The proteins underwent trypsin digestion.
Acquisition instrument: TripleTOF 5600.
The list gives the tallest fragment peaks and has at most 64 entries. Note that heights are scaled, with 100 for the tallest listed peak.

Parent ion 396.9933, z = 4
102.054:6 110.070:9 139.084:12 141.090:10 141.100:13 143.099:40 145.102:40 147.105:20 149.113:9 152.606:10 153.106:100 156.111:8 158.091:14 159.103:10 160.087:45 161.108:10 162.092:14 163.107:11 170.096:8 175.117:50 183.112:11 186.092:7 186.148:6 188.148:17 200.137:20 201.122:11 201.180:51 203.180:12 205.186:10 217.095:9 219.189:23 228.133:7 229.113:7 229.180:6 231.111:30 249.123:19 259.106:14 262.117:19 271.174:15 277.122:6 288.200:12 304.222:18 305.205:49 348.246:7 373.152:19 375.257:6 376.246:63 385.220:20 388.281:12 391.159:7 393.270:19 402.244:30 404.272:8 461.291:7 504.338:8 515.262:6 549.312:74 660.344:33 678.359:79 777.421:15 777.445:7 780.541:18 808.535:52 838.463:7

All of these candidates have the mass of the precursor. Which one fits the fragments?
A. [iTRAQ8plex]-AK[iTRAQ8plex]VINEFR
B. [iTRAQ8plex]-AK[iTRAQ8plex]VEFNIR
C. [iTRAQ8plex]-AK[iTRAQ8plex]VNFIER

B = [iTRAQ8plex]-AK[iTRAQ8plex]VEFNIR. b and y ions matched in the spectrum: 5 for A, 8 for B and 5 for C.

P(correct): 0.99
Peak labels: y5 678.36, y4 549.31, b1 376.25, b2 808.54, y1 175.12, y5-H2O 660.34, y3 402.24, y3-NH3 385.22, a2 780.54, y2-NH3 271.17, y6 777.42, y1-NH3 158.09, y2 288.20, a1 348.25, internal EFN 391.16, imm. E 102.05